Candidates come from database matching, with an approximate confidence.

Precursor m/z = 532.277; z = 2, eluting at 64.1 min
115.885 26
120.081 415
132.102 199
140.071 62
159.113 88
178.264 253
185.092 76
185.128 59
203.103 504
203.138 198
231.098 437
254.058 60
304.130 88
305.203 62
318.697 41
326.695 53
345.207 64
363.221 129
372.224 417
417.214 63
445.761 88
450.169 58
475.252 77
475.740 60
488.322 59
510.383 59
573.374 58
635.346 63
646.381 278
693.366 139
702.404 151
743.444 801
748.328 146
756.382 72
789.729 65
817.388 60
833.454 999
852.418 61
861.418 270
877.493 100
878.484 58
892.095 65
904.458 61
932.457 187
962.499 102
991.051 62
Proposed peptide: TEMERTLAL
Estimated confidence: 0.99
Elemental formula: C44H78N12O16S | Calculated monoisotopic mass: 1062.5379 Da | Bond coverage: 7 of 8 | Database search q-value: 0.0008 | Neutral mass: 1062.539 Da
Fragment annotation:
- y1, 132.102
- y2, 203.138
- y5, 573.374
- y6, 702.404
- y7, 833.454
- y8, 962.499
- b2, 231.098
- b6, 748.328
- b7, 861.418
- b8, 932.457
- y2-H2O, 185.128
- a2, 203.103
- a8, 904.458

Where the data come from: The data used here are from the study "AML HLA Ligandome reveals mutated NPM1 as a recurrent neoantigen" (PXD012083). Derived from Homo sapiens. The sample: clinical group: acute myeloid leukemia; extract: HLA-bound peptides (immunoprecipitation). Digestion protocol: none (no protease). The spectra were recorded with HCD fragmentation.